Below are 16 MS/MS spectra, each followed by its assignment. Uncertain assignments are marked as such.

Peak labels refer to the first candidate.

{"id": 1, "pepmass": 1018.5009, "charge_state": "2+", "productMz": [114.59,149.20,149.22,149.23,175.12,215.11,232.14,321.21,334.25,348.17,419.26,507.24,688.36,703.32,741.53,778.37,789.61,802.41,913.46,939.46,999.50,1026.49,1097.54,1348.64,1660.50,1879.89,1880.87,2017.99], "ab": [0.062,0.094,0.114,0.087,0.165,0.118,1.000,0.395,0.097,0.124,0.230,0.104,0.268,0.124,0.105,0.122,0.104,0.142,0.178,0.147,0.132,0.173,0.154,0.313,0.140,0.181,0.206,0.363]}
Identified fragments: 175.12 [y1], 232.14 [y2], 419.26 [b1], 688.36 [b4], 802.41 [b5], 939.46 [b6], 1026.49 [b7], 215.11 [y2-NH3]
Sequence: (tmtpro)-NGPDNHSPPLGPSGGN(deam)GR as its M+1 isotope (0.85)
Matched intensity: 41%
Cleavages seen: 7 of 17
Species: Mus musculus

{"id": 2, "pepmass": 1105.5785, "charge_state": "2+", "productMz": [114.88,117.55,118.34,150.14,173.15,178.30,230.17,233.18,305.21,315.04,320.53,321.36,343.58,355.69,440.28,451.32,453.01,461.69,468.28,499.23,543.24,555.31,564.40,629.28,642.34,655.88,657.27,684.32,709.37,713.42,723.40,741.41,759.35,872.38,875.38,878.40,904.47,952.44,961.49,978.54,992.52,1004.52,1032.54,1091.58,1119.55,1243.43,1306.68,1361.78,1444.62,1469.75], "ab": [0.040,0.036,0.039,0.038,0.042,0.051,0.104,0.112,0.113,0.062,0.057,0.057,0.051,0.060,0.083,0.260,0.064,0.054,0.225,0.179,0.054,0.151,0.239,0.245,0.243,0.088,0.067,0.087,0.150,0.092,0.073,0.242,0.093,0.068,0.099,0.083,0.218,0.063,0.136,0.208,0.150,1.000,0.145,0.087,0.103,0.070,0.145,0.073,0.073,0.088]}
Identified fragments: 451.32 [y1], 564.40 [y2], 992.52 [y6], 1091.58 [y7], 1306.68 [y10], 1469.75 [y11], 468.28 [b1], 555.31 [b2], 642.34 [b3], 741.41 [b4], 904.47 [b5], 961.49 [b6], 1032.54 [b7], 1119.55 [b8], 723.40 [b4-H2O], 440.28 [a1], 713.42 [a4], 305.21 [tag ion]
Sequence: (tmtpro)-YSSVYGASVSD(-h2o)EDLK(tmtpro) (0.30) / (tmtpro)-YSSVYGASVSDED(-h2o)LK(tmtpro) (0.30) / (tmtpro)-YSSVYGASVSDE(-h2o)DLK(tmtpro) (0.15) / (tmtpro)-YSSVYGASVS(-h2o)DEDLK(tmtpro) (0.15)
Localization is not certain.
Species: Mus musculus

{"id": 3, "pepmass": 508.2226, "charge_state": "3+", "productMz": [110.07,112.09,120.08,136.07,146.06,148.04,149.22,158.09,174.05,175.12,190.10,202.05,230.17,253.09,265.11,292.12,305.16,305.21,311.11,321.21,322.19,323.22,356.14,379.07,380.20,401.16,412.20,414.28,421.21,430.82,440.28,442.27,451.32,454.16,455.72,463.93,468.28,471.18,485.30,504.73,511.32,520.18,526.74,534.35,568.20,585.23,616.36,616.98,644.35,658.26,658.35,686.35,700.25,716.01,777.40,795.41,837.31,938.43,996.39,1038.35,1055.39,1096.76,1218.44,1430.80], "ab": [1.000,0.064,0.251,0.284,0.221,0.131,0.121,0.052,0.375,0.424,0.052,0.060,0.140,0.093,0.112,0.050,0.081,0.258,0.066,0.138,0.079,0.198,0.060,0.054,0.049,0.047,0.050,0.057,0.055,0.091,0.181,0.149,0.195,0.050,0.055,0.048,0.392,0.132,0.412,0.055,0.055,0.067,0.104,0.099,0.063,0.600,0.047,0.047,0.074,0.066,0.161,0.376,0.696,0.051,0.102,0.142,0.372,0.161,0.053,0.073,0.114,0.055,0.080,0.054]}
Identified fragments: 175.12 [y1], 322.19 [y2], 471.18 [y3], 585.23 [y4], 700.25 [y5], 837.31 [y6], 1055.39 [y7], 468.28 [b1], 686.35 [b2], 412.20 [b3++], 938.43 [b4], 526.74 [b5++], 158.09 [y1-NH3], 305.16 [y2-NH3], 568.20 [y4-NH3], 1038.35 [y7-NH3], 440.28 [a1], 658.35 [a2], 795.41 [a3], 253.09 [HD internal], 356.14 [W[+31.9898]H internal], 379.07 [DNC[+45.9877] internal], 110.07 [immonium H], 112.09 [immonium R-NH3], 120.08 [immonium F], 136.07 [immonium Y], 305.21 [tag ion]
Sequence: [+304.2071]-YW[+31.9898]HDNC[+45.9877]FR (0.40)

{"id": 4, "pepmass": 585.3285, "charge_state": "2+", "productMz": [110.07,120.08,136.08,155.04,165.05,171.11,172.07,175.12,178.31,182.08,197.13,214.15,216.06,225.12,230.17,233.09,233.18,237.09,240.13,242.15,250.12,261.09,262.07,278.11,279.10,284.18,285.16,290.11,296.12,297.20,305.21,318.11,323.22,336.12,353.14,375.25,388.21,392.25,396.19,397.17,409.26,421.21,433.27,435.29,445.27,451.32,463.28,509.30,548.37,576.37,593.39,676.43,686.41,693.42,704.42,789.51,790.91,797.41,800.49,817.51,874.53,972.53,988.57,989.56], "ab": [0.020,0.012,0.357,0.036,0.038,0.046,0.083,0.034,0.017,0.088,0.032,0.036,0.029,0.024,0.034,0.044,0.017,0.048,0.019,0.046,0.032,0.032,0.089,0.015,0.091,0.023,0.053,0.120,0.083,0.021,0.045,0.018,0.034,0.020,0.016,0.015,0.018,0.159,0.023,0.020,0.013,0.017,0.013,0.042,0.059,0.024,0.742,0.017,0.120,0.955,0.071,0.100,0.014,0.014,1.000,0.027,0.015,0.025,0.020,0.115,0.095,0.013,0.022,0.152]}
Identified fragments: 182.08 [y1], 296.12 [y2], 353.14 [y3], 392.25 [b1], 463.28 [b2], 576.37 [b3], 704.42 [b4], 817.51 [b5], 874.53 [b6], 988.57 [b7], 278.11 [y2-H2O], 279.10 [y2-NH3], 336.12 [y3-NH3], 445.27 [b2-H2O], 686.41 [b4-H2O], 800.49 [b5-NH3], 435.29 [a2], 548.37 [a3], 676.43 [a4], 789.51 [a5], 171.11 [LG internal], 172.07 [GN internal], 214.15 [IQ-CO internal], 242.15 [IQ internal], 285.16 [LGN internal], 136.08 [immonium Y], 305.21 [tag ion]
Sequence: (tmtpro)-SAIQLGNY (0.99)
Matched intensity: 78%
Cleavages seen: 7 of 7
Species: Mus musculus
Cleavage: one end was not made by the enzyme

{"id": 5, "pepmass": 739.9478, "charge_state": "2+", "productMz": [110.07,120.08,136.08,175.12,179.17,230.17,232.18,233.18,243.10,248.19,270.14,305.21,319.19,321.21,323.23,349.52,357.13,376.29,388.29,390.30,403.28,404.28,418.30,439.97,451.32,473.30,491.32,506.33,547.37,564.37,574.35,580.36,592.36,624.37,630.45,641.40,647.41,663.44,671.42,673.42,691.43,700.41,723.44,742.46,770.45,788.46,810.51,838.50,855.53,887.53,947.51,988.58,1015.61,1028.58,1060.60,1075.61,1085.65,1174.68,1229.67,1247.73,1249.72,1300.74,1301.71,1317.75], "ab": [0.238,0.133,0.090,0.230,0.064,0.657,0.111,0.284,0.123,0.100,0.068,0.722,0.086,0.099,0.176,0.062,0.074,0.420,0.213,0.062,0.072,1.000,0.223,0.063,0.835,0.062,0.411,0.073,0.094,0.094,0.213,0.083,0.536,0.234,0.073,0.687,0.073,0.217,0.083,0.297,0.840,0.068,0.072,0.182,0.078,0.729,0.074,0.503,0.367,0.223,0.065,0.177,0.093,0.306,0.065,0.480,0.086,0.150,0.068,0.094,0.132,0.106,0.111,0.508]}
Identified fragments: 451.32 [y1], 641.40 [y2], 788.46 [y3], 887.53 [y4], 988.58 [y5], 1075.61 [y6], 404.28 [b1], 491.32 [b2], 592.36 [b3], 691.43 [b4], 838.50 [b5], 1028.58 [b6], 624.37 [y2-NH3], 770.45 [y3-H2O], 473.30 [b2-H2O], 574.35 [b3-H2O], 673.42 [b4-H2O], 376.29 [a1], 564.37 [a3], 663.44 [a4], 810.51 [a5], 120.08 [immonium F], 305.21 [tag ion]
Sequence: (tmtpro)-VSTVFW(kyn)K(tmtpro) (0.90)
Matched intensity: 62%
Cleavages seen: 6 of 6
Species: Mus musculus

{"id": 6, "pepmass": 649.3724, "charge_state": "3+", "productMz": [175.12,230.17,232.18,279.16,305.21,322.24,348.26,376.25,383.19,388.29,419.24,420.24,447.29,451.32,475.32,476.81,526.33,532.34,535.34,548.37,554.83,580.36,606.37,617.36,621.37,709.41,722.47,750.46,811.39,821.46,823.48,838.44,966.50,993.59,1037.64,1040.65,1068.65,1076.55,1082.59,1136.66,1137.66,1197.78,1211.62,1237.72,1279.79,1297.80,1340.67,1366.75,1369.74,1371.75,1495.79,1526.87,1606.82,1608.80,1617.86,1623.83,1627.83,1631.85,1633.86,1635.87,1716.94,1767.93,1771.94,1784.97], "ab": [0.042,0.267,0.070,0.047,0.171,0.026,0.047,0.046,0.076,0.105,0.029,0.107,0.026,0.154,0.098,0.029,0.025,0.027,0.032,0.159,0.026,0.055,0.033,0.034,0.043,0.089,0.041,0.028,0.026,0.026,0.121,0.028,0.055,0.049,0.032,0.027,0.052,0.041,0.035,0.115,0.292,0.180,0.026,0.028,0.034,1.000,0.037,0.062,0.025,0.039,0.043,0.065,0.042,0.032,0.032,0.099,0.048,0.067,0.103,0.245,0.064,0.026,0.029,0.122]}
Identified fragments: 451.32 [y1], 580.36 [y2], 709.41 [y3], 838.44 [y4], 966.50 [y6], 1526.87 [y8], 420.24 [b1], 526.33 [b4++], 554.83 [b5++], 1366.75 [b7], 1495.79 [b8], 1076.55 [y7-H2O], 305.21 [tag ion]
Sequence: (tmtpro)-DK(tmtpro)QAGEEEK(tmtpro) (0.90)
Matched intensity: 17%
Cleavages seen: 7 of 8
Species: Mus musculus
Cleavage: one end was not made by the enzyme

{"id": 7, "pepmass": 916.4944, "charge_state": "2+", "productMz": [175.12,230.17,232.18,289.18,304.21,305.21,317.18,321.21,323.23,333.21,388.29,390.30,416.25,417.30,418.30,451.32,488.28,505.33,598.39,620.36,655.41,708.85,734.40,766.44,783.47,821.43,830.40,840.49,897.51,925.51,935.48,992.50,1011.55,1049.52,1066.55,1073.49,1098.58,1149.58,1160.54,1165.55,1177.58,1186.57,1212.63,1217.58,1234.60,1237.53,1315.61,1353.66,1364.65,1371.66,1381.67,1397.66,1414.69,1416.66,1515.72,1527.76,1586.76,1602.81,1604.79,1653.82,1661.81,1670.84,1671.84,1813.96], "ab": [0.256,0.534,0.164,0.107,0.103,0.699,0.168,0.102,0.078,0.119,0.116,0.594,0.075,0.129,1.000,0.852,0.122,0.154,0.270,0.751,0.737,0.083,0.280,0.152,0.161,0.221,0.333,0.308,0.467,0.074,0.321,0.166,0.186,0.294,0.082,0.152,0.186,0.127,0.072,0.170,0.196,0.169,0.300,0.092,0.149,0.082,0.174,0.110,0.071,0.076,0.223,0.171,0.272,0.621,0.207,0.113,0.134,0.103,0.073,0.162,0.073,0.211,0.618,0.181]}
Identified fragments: 451.32 [y1], 598.39 [y2], 655.41 [y3], 783.47 [y4], 840.49 [y5], 897.51 [y6], 1011.55 [y7], 1098.58 [y8], 1212.63 [y9], 1414.69 [y11], 418.30 [b1], 505.33 [b2], 620.36 [b3], 734.40 [b4], 821.43 [b5], 935.48 [b6], 992.50 [b7], 1049.52 [b8], 1177.58 [b9], 1234.60 [b10], 1381.67 [b11], 766.44 [y4-NH3], 1397.66 [y11-NH3], 1160.54 [b9-NH3], 1217.58 [b10-NH3], 390.30 [a1], 1149.58 [a9], 1353.66 [a11], 305.21 [tag ion]
Sequence: (tmtpro)-ISDNSNGGQGFK(tmtpro) (0.99)
Matched intensity: 61%
Cleavages seen: 11 of 11
Species: Mus musculus
Cleavage: one end was not made by the enzyme

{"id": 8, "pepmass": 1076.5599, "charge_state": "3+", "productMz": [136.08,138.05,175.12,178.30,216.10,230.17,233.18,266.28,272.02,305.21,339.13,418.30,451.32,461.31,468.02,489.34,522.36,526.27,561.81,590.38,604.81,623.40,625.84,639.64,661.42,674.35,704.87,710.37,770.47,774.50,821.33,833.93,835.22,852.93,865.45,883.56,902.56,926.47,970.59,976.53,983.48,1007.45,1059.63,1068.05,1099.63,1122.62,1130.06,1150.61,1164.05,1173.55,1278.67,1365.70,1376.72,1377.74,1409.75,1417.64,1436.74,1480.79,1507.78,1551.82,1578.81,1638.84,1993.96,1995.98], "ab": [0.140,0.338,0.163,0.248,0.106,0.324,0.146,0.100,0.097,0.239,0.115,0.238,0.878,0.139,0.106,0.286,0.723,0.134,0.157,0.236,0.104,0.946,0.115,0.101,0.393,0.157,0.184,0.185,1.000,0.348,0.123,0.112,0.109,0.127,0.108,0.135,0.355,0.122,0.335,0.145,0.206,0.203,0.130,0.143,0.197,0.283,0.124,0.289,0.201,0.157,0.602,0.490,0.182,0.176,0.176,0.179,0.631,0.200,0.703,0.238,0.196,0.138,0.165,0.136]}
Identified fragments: 451.32 [y1], 522.36 [y2], 623.40 [y3], 770.47 [y4], 883.56 [y5], 970.59 [y6], 1099.63 [y7], 461.31 [b1], 526.27 [b9++], 1150.61 [b10], 1278.67 [b11], 1365.70 [b12], 1436.74 [b13], 1507.78 [b14], 1578.81 [b15], 674.35 [b12-H2O++], 852.93 [b17-H2O++], 1164.05 [b23-NH3++], 1122.62 [a10], 216.10 [QS internal], 136.08 [immonium Y], 305.21 [tag ion]
Sequence: (tmtpro)-RAGSSSGSGVQSAAASGQGGYESIFTAK(tmtpro) as its M+1 isotope (0.95)
Matched intensity: 53%
Cleavages seen: 15 of 27
Species: Mus musculus

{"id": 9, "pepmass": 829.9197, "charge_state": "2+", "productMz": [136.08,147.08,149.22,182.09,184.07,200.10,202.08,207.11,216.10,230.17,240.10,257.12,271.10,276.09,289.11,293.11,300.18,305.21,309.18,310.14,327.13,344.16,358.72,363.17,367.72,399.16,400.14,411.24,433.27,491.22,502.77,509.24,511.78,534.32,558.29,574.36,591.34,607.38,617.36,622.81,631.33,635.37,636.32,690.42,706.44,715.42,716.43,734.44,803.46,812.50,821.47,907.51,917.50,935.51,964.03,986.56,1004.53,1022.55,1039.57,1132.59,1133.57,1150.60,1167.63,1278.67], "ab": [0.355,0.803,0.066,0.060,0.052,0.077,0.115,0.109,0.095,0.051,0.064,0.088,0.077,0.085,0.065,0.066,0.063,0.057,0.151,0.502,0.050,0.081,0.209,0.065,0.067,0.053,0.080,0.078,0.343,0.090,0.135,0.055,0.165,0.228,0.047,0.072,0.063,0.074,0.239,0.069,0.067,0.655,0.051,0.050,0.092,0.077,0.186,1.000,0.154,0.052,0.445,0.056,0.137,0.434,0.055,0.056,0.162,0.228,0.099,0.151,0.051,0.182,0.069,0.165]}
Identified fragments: 147.08 [y1], 310.14 [y2], 509.24 [y4], 433.27 [b1], 534.32 [b2], 635.37 [b3], 734.44 [b4], 821.47 [b5], 935.51 [b6], 1022.55 [b7], 1150.60 [b8], 1278.67 [b9], 293.11 [y2-NH3], 363.17 [y3-H2O], 491.22 [y4-H2O], 617.36 [b3-H2O], 716.43 [b4-H2O], 803.46 [b5-H2O], 917.50 [b6-H2O], 1004.53 [b7-H2O], 1132.59 [b8-H2O], 1133.57 [b8-NH3], 607.38 [a3], 706.44 [a4], 907.51 [a6], 184.07 [SN-H2O internal], 200.10 [QA internal], 202.08 [SN internal], 216.10 [SQ internal], 257.12 [QQ internal], 271.10 [SNS-H2O internal], 289.11 [SNS internal], 344.16 [SQQ internal], 136.08 [immonium Y], 305.21 [tag ion]
Sequence: (tmtpro)-QTTVSNSQQAYQ (0.99)
Matched intensity: 77%
Cleavages seen: 11 of 11
Species: Mus musculus
Cleavage: one end was not made by the enzyme

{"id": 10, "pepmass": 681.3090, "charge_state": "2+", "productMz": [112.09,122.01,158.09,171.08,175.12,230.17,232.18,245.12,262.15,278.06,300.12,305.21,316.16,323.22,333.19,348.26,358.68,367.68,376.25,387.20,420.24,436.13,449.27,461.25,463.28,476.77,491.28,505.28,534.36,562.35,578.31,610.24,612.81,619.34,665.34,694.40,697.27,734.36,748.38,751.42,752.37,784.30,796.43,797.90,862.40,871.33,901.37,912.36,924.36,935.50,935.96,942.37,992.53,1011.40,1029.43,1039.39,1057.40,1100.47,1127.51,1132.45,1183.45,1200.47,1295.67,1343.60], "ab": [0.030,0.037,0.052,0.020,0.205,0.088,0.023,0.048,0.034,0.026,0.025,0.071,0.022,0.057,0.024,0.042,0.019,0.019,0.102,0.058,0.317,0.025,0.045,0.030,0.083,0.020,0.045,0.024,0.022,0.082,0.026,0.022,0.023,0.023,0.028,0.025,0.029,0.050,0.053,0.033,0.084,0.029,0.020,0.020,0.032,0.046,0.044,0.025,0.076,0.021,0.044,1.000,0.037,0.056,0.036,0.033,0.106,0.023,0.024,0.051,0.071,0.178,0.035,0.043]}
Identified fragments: 175.12 [y1], 262.15 [y2], 333.19 [y3], 461.25 [y4], 610.24 [y5], 697.27 [y6], 784.30 [y7], 871.33 [y8], 942.37 [y9], 420.24 [b1], 491.28 [b2], 578.31 [b3], 665.34 [b4], 752.37 [b5], 901.37 [b6], 1029.43 [b7], 1100.47 [b8], 158.09 [y1-NH3], 245.12 [y2-NH3], 316.16 [y3-NH3], 924.36 [y9-H2O], 734.36 [b5-H2O], 463.28 [a2], 278.06 [C[+45.9877]Q internal], 436.13 [SC[+45.9877]QA internal], 112.09 [immonium R-NH3], 305.21 [tag ion]
Sequence: [+304.2071]-N[+0.9840]ASSSC[+45.9877]QASR (0.90)
Species: Mus musculus

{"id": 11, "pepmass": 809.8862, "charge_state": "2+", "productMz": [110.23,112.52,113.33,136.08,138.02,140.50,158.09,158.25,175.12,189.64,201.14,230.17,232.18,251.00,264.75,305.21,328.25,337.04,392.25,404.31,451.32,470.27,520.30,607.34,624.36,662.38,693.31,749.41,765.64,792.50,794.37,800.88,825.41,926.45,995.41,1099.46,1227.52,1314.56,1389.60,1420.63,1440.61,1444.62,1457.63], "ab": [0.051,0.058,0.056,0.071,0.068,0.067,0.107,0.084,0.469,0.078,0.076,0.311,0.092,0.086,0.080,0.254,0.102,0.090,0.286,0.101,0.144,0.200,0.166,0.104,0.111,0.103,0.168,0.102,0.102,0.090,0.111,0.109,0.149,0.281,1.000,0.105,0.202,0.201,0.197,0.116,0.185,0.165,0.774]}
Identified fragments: 175.12 [y1], 693.31 [y5], 794.37 [y6], 1099.46 [y8], 1227.52 [y10], 392.25 [b1], 520.30 [b3], 607.34 [b4], 825.41 [b5], 926.45 [b6], 158.09 [y1-NH3], 995.41 [y7-NH3], 800.88 [precursor-H2O++], 305.21 [tag ion]
Sequence: [+304.2071]-SGASW[+31.9898]TC[+45.9877]QQLR (0.40)

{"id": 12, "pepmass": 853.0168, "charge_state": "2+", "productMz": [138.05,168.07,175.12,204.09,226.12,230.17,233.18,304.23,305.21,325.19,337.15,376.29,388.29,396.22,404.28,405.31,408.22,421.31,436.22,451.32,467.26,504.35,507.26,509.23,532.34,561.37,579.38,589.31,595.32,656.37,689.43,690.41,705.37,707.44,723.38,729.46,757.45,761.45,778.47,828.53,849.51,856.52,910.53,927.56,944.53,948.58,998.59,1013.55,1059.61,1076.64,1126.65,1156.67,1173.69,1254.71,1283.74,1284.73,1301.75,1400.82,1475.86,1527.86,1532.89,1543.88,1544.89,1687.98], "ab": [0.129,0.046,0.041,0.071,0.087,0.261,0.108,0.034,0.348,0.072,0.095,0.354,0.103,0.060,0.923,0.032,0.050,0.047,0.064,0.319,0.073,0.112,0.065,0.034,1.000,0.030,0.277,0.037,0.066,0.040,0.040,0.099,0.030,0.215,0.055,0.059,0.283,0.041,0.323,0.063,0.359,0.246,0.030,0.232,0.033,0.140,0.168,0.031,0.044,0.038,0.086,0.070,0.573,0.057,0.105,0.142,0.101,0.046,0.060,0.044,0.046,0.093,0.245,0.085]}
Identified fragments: 451.32 [y1], 579.38 [y2], 707.44 [y3], 778.47 [y4], 849.51 [y5], 948.58 [y6], 1076.64 [y7], 1173.69 [y8], 1301.75 [y9], 404.28 [b1], 532.34 [b2], 757.45 [b4], 856.52 [b5], 927.56 [b6], 998.59 [b7], 1126.65 [b8], 1254.71 [b9], 561.37 [y2-H2O], 689.43 [y3-H2O], 690.41 [y3-NH3], 761.45 [y4-NH3], 1059.61 [y7-NH3], 1156.67 [y8-NH3], 1284.73 [y9-NH3], 910.53 [b6-NH3], 376.29 [a1], 504.35 [a2], 729.46 [a4], 828.53 [a5], 226.12 [QP internal], 325.19 [PQV internal], 396.22 [PQVA internal], 467.26 [PQVAA internal], 595.32 [PQVAAQ internal], 305.21 [tag ion]
Sequence: (tmtpro)-VQPQVAAQQK(tmtpro) (0.99)
Matched intensity: 77%
Cleavages seen: 9 of 9
Species: Mus musculus
Cleavage: one end was not made by the enzyme

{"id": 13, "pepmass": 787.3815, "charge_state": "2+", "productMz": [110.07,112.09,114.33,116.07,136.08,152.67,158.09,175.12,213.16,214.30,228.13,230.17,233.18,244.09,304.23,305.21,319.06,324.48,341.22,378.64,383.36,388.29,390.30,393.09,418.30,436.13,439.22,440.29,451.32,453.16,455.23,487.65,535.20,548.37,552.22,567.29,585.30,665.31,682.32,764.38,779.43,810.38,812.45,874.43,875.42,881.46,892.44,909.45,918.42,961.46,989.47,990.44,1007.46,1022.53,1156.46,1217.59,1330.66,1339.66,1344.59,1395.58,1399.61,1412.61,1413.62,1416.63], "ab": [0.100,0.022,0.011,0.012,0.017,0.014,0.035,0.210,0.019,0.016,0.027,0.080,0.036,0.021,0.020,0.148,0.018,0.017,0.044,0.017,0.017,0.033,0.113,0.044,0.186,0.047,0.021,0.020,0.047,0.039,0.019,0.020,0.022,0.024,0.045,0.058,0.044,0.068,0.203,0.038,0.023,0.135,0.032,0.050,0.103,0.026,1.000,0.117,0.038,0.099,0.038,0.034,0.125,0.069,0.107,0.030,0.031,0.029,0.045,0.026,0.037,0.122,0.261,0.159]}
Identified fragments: 175.12 [y1], 453.16 [y3], 552.22 [y4], 665.31 [y5], 764.38 [y6], 892.44 [y7], 1007.46 [y8], 1156.46 [y9], 418.30 [b1], 567.29 [b2], 682.32 [b3], 810.38 [b4], 909.45 [b5], 1022.53 [b6], 158.09 [y1-NH3], 436.13 [y3-NH3], 535.20 [y4-NH3], 874.43 [y7-H2O], 875.42 [y7-NH3], 990.44 [y8-NH3], 390.30 [a1], 881.46 [a5], 213.16 [VL internal], 228.13 [QV internal], 244.09 [N[+0.9840]Q internal], 341.22 [QVL internal], 393.09 [C[+45.9877]N[+0.9840]Q internal], 440.29 [QVLV internal], 112.09 [immonium R-NH3], 305.21 [tag ion]
Sequence: [+304.2071]-IC[+45.9877]N[+0.9840]QVLVC[+45.9877]ER (0.90)
Species: Mus musculus

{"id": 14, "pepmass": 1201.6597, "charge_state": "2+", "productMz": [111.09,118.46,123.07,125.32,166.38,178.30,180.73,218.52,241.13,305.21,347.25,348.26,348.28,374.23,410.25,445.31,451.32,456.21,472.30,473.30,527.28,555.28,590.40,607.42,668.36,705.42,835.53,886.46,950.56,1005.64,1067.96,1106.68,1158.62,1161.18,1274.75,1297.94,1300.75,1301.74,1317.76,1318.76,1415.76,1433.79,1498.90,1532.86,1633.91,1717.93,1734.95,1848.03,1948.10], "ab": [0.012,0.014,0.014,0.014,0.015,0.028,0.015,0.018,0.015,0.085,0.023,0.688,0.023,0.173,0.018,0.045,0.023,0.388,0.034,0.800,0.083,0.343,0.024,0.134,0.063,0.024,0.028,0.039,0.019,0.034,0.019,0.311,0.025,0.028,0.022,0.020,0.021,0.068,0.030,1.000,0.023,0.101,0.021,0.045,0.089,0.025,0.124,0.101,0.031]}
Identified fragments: 451.32 [y1], 607.42 [y2], 835.53 [y4], 1005.64 [y6], 1106.68 [y7], 1318.76 [y9], 1433.79 [y10], 1532.86 [y11], 1633.91 [y12], 1734.95 [y13], 1848.03 [y14], 456.21 [b1], 555.28 [b2], 668.36 [b3], 590.40 [y2-NH3], 705.42 [y3-NH3], 1300.75 [y9-H2O], 1301.74 [y9-NH3], 1717.93 [y13-NH3], 527.28 [a2], 305.21 [tag ion]
Sequence: [+304.2071]-C[+47.9847]VLTTVDPDTGIIDRK[+304.2071] (0.40)

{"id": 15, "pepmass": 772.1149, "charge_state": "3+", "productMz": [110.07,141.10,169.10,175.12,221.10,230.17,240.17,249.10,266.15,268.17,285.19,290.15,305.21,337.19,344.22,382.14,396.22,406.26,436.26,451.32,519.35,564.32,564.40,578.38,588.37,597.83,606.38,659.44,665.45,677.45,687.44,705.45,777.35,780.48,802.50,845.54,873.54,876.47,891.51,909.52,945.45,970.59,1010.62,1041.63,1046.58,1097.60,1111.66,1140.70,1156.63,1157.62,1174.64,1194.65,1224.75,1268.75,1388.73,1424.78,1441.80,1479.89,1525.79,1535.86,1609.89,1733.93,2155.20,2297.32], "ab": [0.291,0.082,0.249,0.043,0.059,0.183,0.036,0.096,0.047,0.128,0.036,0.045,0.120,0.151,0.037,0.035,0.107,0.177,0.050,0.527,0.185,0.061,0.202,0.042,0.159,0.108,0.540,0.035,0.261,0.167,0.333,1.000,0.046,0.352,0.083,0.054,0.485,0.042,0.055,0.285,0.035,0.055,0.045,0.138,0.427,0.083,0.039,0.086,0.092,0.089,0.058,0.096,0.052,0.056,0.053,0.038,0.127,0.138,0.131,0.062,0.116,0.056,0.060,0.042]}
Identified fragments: 451.32 [y1], 564.40 [y2], 665.45 [y3], 780.48 [y4], 909.52 [y5], 1046.58 [y6], 1174.64 [y7], 1441.80 [y10], 1609.89 [y12], 406.26 [b1], 519.35 [b2], 606.38 [b3], 705.45 [b4], 802.50 [b5], 873.54 [b6], 970.59 [b7], 1041.63 [b8], 1140.70 [b9], 1268.75 [b10], 891.51 [y5-H2O], 1156.63 [y7-H2O], 1157.62 [y7-NH3], 1424.78 [y10-NH3], 588.37 [b3-H2O], 687.44 [b4-H2O], 578.38 [a3], 677.45 [a4], 845.54 [a6], 141.10 [PA-CO internal], 169.10 [PA internal], 266.15 [PAP internal], 268.17 [VPA internal], 337.19 [PAPA internal], 382.14 [HED internal], 396.22 [PAVQ internal], 436.26 [PAPAV internal], 564.32 [PAPAVQ internal], 110.07 [immonium H], 305.21 [tag ion]
Sequence: (tmtpro)-TLSVPAPAVQHEDTIK(tmtpro) (0.99)
Matched intensity: 82%
Cleavages seen: 15 of 15
Species: Mus musculus
Cleavage: one end was not made by the enzyme

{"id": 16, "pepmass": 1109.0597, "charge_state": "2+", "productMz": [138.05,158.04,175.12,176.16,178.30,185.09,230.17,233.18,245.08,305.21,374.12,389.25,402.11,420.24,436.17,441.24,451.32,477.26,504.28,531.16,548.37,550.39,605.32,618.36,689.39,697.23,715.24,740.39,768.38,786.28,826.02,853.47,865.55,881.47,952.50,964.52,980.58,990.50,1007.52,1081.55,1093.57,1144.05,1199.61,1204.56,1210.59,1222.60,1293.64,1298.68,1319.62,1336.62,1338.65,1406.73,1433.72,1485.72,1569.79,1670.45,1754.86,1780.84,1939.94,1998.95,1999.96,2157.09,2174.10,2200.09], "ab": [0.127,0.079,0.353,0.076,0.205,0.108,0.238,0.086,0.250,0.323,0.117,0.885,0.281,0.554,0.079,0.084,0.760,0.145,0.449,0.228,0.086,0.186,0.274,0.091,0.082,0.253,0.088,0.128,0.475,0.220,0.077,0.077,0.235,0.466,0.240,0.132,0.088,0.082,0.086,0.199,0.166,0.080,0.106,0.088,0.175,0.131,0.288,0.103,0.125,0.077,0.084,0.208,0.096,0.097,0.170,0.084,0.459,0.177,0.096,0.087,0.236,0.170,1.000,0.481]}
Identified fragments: 175.12 [y1], 389.25 [y3], 504.28 [y4], 1007.52 [y8], 420.24 [b1], 477.26 [b2], 605.32 [b3], 768.38 [b4], 881.47 [b5], 952.50 [b6], 1081.55 [b7], 1210.59 [b8], 990.50 [y8-NH3], 1319.62 [y11-NH3], 1780.84 [y15-NH3], 740.39 [a4], 853.47 [a5], 305.21 [tag ion]
Sequence: (tmtpro)-DGQYLAEEQ(deam)FARDTIR (0.90)
Matched intensity: 38%
Cleavages seen: 11 of 15
Species: Mus musculus

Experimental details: In terms of species, the sample is from Mus musculus. Digestion enzyme: trypsin. MS used: Orbitrap Fusion Lumos.